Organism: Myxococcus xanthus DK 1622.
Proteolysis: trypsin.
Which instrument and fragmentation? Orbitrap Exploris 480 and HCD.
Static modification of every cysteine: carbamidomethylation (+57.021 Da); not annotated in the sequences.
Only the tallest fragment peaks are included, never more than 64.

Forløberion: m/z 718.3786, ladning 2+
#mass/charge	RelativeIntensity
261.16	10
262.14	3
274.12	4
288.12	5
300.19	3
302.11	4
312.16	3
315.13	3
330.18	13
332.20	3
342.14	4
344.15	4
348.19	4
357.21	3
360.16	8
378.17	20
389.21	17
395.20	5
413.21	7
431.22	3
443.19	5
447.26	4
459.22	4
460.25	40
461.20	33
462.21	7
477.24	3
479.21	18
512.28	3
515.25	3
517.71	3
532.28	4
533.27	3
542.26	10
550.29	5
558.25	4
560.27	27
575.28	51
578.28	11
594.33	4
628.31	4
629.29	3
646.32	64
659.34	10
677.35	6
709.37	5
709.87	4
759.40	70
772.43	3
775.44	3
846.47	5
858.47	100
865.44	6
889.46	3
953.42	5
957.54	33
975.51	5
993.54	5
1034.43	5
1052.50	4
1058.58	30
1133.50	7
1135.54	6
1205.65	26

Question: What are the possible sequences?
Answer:
1) TEFTVVLAN[+0.9840]AGANK: 98%

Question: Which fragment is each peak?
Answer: 858.47 -> y9, 759.40 -> y8, 646.32 -> y7, 575.28 -> y6, 460.25 -> y5, 957.54 -> y10, 461.20 -> b4-H2O, 1058.58 -> y11, 560.27 -> b5-H2O, 1205.65 -> y12, 378.17 -> b3, 479.21 -> b4, 389.21 -> y4, 330.18 -> FTV-H2O internal, 578.28 -> b5, 659.34 -> b6-H2O, 261.16 -> y2, 360.16 -> b3-H2O, 677.35 -> b6, 709.37 -> precursor-H2O++, 594.33 -> y12-H2O++, 709.87 -> precursor-NH3++, 447.26 -> FTVV internal, 348.19 -> FTV internal, 558.25 -> y6-NH3, 772.43 -> b7-H2O, 300.19 -> TVV internal, 629.29 -> y7-NH3, 477.24 -> EFTV internal, 315.13 -> AN[+0.9840]AG internal

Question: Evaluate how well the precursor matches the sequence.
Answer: Calculated m/z: 718.3750; error: +5.0 ppm.

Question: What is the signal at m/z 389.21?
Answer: The ion y4 accounts for m/z 389.21: the last 4 residues (GANK), charge 1+.

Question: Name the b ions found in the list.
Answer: b3, b4, b5 and b6.